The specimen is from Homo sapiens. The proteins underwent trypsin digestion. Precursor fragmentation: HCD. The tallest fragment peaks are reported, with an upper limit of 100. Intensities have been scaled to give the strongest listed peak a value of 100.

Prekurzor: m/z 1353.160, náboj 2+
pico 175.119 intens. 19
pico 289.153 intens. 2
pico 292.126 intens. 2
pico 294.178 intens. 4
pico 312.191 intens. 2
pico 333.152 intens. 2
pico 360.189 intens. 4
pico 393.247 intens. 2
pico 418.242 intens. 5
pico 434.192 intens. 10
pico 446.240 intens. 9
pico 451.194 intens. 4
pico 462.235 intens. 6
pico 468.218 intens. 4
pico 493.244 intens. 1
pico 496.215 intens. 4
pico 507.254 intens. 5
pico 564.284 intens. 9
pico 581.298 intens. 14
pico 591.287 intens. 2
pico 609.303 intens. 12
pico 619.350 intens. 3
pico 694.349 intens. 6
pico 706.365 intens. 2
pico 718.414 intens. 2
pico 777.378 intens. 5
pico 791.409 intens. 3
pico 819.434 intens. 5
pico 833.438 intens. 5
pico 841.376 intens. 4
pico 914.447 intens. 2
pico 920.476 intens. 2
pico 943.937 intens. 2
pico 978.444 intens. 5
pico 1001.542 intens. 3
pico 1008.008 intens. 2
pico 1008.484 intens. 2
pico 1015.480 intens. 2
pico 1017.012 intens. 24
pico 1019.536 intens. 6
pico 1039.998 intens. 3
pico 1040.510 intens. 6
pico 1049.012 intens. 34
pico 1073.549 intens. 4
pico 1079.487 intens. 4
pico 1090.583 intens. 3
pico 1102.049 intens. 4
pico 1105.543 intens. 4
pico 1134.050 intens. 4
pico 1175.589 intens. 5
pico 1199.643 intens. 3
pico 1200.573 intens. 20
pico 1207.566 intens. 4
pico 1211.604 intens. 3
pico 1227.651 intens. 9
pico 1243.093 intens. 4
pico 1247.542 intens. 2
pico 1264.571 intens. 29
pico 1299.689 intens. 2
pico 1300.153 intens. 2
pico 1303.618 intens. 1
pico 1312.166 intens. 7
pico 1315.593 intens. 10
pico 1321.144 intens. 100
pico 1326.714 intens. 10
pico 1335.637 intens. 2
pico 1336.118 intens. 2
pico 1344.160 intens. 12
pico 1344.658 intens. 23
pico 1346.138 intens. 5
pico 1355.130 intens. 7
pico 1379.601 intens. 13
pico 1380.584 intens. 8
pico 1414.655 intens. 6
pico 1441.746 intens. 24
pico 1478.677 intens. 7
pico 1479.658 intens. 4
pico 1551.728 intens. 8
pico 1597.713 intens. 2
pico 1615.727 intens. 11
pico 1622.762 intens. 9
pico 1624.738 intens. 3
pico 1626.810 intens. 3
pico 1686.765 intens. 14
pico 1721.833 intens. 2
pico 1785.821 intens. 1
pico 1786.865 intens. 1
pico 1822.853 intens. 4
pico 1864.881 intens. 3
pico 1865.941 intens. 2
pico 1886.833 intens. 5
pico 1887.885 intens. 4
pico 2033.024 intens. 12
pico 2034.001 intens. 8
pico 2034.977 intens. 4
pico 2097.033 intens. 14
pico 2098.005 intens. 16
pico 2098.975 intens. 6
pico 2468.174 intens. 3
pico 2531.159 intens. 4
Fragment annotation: 175.119 y1 +R, 434.192 y4 +GSD, 694.349 y6 +LF, 841.376 y7 +M[Oxidation], 978.444 y8 +H, 1079.487 y9 +T, 1207.566 y10 +Q, 1264.571 y11 +G, 1379.601 y12 +D, 1478.677 y13 +V, 1615.727 y14 +H, 1686.765 y15 +A, 1785.821 y16 +V, 943.937 y17(2+) +T, 2097.033 y19 +PI, 1049.012 y19(2+), 1105.543 y20(2+) +L, 1134.050 y21(2+) +G, 292.126 b3 +YGA, 496.215 b5 +FG, 609.303 b6 +L, 706.365 b7 +P, 819.434 b8 +I, 920.476 b9 +T, 1090.583 b11 +VA, 1227.651 b12 +H, 1326.714 b13 +V, 1441.746 b14 +D, 1626.810 b16 +GQ, 2531.159 b24, 914.447 y8-CH4SO, 1200.573 y11-CH4SO, 1247.542 y11-NH3, 1315.593 y12-CH4SO, 1414.655 y13-CH4SO, 1551.728 y14-CH4SO, 1597.713 y14-H2O, 1622.762 y15-CH4SO, 1721.833 y16-CH4SO, 1017.012 y19-CH4SO(2+), 1039.998 y19-H2O(2+), 1040.510 y19-NH3(2+), 1073.549 y20-CH4SO(2+), 2468.174 y23-NH3, 591.287 b6-H2O, 1001.542 b10-H2O, 1344.160 precursor-H2O(2+), 1344.658 precursor-NH3(2+), 294.178 internal-PIT-H2O, 312.191 internal-PIT, 333.152 internal-GAFG, 619.350 internal-PITVAH
What it could be:
- YGAFGLPITVAHVDGQTHM[Oxidation]LFGSDR	confident, 99%
Mods: oxidation on M19; Molecular formula: C121H181N33O36S; Explained intensity: 56%; Backbone bonds with an ion: 19 of 24; Protein match: Glutathione S-transferase kappa 1 (GSTK1, Q9Y2Q3); Residues: 178-202; Neutral mass: 2704.305 Da